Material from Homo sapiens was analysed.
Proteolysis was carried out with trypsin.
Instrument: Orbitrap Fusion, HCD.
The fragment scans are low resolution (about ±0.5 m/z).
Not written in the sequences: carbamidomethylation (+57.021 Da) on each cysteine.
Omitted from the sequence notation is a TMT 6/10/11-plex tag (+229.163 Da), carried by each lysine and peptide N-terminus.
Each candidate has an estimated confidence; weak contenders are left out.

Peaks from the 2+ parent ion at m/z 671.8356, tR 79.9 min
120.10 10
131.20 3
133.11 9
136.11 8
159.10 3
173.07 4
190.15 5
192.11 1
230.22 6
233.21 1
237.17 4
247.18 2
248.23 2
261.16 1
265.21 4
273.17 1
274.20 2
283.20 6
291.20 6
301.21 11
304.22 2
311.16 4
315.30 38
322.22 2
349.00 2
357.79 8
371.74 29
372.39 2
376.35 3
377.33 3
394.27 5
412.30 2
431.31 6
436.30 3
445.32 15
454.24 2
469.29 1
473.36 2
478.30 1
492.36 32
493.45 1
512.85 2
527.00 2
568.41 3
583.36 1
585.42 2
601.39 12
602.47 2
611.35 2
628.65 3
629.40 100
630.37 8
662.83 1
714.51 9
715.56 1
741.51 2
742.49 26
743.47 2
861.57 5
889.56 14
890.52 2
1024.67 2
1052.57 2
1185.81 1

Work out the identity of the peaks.
y1 at 133.11 | y2 at 190.15 | y3 at 291.20 | y6 at 714.51 | b1 at 377.33 | b2 at 492.36 | b3 at 629.40 | b4 at 742.49 | b4 2+ at 371.74 | b5 at 889.56 | b5 2+ at 445.32 | b6 at 1052.57 | y2-NH3 at 173.07 | y4-H2O at 436.30 | a5 at 861.57 | a6 at 1024.67 | a3 or y5 at 601.39 | imm F at 120.10 | imm Y at 136.11 | b2 13C at 493.45 | b3 13C at 630.37 | y6 13C at 715.56 | b4 13C at 743.47 | b5 13C at 890.52

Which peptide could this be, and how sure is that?
  FDHIFYTGN, probability 99%

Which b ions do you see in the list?
b1, b2, b3, b4, b5 and b6.